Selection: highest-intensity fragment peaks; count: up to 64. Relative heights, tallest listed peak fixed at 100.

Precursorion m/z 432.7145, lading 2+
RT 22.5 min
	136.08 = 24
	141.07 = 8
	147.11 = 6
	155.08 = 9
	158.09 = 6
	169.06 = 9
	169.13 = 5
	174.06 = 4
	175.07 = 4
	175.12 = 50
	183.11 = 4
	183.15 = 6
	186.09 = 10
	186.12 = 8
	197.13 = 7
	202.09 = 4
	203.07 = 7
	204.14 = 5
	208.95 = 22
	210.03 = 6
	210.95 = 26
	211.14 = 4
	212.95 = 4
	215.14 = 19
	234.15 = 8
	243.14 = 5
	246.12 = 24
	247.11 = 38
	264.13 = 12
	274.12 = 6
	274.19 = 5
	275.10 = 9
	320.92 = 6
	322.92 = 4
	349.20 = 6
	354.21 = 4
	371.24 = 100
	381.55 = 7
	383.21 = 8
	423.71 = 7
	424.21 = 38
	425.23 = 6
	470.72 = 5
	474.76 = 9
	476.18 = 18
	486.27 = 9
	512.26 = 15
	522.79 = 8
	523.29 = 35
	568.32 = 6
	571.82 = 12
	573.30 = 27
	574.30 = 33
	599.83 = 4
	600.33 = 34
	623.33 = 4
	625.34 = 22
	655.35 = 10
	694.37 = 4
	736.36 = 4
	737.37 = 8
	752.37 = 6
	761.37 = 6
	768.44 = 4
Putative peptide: QYSDPVR
How sure: 0.99
Competing matches: none
Modifications: none | Chemical formula: C37H57N11O13 | Precursor error: +0.8 ppm | Matched intensity: 34% | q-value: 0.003 | Observed mass: 863.414 Da | Order not fixed by the main ion series: none
Explained peaks: 175.12 [y1], 274.19 [y2], 371.24 [y3], 486.27 [y4], 573.30 [y5], 736.36 [y6], 158.09 [y1-NH3], 354.21 [y3-NH3], 274.12 [b2-H2O], 275.10 [b2-NH3], 476.18 [b4-H2O], 264.13 [a2], 423.71 [prec-H2O^2], 136.08 [Y immonium]

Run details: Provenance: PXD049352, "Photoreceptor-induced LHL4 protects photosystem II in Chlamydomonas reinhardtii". Source species: Chlamydomonas reinhardtii. Cleaved with trypsin. Acquisition was done on Orbitrap Exploris 480.